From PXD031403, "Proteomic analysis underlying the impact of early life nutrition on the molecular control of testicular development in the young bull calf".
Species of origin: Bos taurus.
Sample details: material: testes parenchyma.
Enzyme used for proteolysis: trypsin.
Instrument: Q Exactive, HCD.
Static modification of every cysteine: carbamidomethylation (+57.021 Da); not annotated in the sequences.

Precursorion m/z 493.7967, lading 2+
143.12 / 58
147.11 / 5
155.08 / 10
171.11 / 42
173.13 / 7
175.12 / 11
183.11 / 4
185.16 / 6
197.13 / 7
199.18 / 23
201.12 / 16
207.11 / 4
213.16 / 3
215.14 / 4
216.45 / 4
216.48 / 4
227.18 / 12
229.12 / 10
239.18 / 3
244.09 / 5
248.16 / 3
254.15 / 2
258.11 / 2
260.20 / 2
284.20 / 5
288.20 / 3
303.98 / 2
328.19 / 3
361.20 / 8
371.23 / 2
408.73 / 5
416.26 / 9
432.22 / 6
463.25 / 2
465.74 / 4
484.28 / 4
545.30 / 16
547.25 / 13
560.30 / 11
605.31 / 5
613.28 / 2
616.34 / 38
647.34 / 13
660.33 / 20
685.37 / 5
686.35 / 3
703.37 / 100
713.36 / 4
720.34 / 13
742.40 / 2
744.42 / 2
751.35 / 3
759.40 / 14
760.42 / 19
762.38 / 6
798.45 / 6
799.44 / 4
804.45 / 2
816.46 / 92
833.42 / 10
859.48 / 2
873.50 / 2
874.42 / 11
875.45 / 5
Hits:
  LLLSPSQTK 0.90
PTMs: none
Formula: C44H79N11O14
Monoisotopic mass: 985.5808 Da
Mass error: -2.0 ppm
Bond coverage: 7 of 8
Protein's organism: Bos taurus
Explained peaks: 147.11: y1, 199.18: a2, 227.18: b2, 248.16: y2, 463.25: y4, 560.30: y5, 647.34: y6, 742.40: y7-H2O, 760.42: y7, 873.50: y8
Further peaks fit a co-eluting peptide: AVLSAEQLR, 2+, precursor 493.79. Ions: 171.11: b2, 175.12: y1, 284.20: b3, 288.20: y2, 371.23: b4, 416.26: y3, 545.30: y4, 616.34: y5, 703.37: y6, 816.46: y7